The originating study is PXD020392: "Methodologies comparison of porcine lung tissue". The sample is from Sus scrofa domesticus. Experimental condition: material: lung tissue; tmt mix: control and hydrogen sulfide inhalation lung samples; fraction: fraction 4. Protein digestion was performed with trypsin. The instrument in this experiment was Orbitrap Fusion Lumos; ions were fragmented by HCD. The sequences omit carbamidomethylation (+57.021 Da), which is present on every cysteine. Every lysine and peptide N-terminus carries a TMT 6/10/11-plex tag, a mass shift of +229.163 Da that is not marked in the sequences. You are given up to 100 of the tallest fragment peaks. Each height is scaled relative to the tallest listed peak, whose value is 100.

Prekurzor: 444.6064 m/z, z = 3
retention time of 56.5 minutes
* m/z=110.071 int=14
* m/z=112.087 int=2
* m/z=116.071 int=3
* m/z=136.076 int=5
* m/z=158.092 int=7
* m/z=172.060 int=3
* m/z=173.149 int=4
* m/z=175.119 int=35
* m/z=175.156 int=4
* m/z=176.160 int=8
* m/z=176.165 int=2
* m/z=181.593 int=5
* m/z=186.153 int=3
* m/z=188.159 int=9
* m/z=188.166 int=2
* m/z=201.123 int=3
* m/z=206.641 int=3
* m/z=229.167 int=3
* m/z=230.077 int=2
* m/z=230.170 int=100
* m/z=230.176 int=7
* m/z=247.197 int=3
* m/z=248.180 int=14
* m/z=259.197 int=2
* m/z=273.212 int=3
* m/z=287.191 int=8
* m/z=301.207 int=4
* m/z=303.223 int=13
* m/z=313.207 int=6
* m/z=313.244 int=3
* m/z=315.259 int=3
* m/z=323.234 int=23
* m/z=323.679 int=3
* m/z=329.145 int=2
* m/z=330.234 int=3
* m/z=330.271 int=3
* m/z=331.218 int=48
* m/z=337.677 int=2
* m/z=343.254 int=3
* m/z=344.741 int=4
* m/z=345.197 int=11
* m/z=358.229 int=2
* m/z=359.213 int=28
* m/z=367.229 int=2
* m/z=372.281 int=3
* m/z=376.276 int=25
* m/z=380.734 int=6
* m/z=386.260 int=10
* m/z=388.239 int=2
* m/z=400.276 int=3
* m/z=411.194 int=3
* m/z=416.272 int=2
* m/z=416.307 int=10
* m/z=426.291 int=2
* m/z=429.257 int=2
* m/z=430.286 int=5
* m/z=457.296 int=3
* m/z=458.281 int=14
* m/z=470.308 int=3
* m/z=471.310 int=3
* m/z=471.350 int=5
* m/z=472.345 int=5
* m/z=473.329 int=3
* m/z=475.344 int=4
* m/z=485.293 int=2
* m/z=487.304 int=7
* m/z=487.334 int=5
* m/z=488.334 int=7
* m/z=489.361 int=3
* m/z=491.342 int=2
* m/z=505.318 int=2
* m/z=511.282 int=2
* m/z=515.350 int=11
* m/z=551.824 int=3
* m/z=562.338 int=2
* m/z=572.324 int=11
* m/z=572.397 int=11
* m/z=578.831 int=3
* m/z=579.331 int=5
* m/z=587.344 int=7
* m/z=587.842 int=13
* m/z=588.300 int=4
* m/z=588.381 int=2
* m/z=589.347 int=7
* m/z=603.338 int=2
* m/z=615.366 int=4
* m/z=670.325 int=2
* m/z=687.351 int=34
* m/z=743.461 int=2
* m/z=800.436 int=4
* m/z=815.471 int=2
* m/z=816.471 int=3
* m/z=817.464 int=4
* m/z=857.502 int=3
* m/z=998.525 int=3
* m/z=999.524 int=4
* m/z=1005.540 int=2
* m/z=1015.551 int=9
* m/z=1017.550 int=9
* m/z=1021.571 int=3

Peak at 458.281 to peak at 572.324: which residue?
Observed difference: 114.043. Matching residue: asparagine (N). Residue mass: 114.043.

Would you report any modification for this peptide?
No, none.

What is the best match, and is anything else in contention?
#1 EVNDLKR, probability 95%

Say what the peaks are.
112.087 (immonium R-NH3) | 158.092 (y1-NH3) | 175.119 (y1) | 230.170 (tag ion) | 323.234 (y3^2+) | 329.145 (internal-VND) | 331.218 (a1) | 359.213 (b1) | 429.257 (y5-NH3^2+) | 430.286 (a2) | 458.281 (b2) | 487.304 (y6^2+) | 515.350 (y2-NH3) | 572.324 (b3) | 670.325 (b4-NH3) | 687.351 (b4) | 743.461 (y4-NH3) | 800.436 (b5) | 857.502 (y5-NH3)

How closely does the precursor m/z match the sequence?
The computed m/z is 444.6064; the error is therefore -0.1 ppm.